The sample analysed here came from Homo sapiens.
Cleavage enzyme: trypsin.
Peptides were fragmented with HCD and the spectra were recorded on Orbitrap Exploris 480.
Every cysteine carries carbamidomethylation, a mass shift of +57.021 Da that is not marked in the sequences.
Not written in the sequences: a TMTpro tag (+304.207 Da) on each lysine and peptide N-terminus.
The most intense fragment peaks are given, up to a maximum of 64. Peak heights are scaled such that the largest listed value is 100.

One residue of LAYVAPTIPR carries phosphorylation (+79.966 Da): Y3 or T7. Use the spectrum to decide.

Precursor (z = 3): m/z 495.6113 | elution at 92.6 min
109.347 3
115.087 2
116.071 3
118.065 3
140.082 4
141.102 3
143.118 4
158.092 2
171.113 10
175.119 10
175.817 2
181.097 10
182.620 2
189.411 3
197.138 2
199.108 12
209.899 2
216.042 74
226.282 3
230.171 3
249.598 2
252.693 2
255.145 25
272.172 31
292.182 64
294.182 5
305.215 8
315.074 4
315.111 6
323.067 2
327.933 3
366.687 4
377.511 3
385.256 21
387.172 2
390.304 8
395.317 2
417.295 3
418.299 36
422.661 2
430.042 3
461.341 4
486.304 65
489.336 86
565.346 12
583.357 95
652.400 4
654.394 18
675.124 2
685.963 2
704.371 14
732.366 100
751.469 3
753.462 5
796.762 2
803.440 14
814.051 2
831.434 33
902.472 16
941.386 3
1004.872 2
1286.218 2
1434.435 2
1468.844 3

site: Y3 | peptide: LAY(ph)VAPTIPR. The modification must be on Y3, not on T7, to fit y4 at 486.304, y5 at 583.357 and b3 at 732.366.

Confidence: 99%
Peak labels: 143.118: int VA-CO | 158.092: y1-NH3 | 171.113: int VA | 175.119: y1 | 181.097: int PT-H2O | 199.108: int PT | 216.042: imm Y(ph) | 255.145: y2-NH3 | 272.172: y2 | 292.182: y5++ | 305.215: tag ion | 315.074: int AY(ph) | 385.256: y3 | 390.304: a1 | 418.299: b1 | 461.341: a2 | 486.304: y4 | 489.336: b2 | 565.346: y5-H2O | 583.357: y5 | 654.394: y6 | 704.371: a3 | 732.366: b3 | 753.462: y7 | 803.440: a4 | 831.434: b4 | 902.472: b5